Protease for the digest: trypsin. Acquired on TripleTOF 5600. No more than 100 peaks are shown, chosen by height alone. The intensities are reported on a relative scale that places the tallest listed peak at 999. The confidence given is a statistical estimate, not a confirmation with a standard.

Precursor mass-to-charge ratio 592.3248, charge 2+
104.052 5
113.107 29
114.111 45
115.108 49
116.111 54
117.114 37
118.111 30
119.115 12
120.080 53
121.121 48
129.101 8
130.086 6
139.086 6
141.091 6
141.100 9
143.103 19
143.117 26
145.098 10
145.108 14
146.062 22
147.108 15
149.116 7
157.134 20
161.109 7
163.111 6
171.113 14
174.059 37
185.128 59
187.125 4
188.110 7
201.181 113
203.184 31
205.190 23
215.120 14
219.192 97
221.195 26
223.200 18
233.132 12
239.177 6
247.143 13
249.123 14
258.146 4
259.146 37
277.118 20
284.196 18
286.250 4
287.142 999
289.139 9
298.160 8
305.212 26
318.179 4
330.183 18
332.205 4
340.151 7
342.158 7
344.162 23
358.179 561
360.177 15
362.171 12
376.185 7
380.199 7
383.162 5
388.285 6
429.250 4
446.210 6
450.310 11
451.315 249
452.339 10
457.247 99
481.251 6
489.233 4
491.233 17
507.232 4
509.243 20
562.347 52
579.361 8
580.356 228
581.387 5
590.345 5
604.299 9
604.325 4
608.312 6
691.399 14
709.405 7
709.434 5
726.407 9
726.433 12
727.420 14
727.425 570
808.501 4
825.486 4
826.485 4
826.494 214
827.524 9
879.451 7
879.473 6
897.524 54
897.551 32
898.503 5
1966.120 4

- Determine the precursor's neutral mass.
  1182.635 Da, where the mass equals 2 times (m/z − 1.00728).

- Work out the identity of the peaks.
  - y(1) +K(+304.21), 451.315
- y(2) +E, 580.356
- y(3) +F, 727.425
- y(4) +V, 826.494
- y(5) +A, 897.524
- b(1) +(+42.01)-M, 174.059
- b(2) +L, 287.142
- b(3) +A, 358.179
- b(4) +V, 457.247
- y(2)-H2O, 562.347
- y(3)-H2O, 709.405
- a(1), 146.062
- a(2), 259.146
- a(3), 330.183
- a(4), 429.250
- internal AV-CO, 143.117
- internal LA-CO, 157.134
- internal AV, 171.113
- internal LA, 185.128
- internal VF, 247.143
- internal FE-CO, 249.123
- internal FE, 277.118
- internal LAV, 284.196
- internal AVF, 318.179
- internal VFE, 376.185
- M immonium, 104.052
- cleaved tag, 305.212
- reporter ion, 113.107
- reporter ion, 114.111
- reporter ion, 115.108
- reporter ion, 116.111
- reporter ion, 117.114
- reporter ion, 118.111
- reporter ion, 119.115
- reporter ion, 121.121

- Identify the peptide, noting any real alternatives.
  1. (+42.01)-MLAVFEK(+304.21) (confidence 0.99)

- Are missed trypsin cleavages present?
  The peptide contains none.

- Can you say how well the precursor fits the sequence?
  The theoretical value, m/z 592.3385, yields a relative error of -23.2 ppm.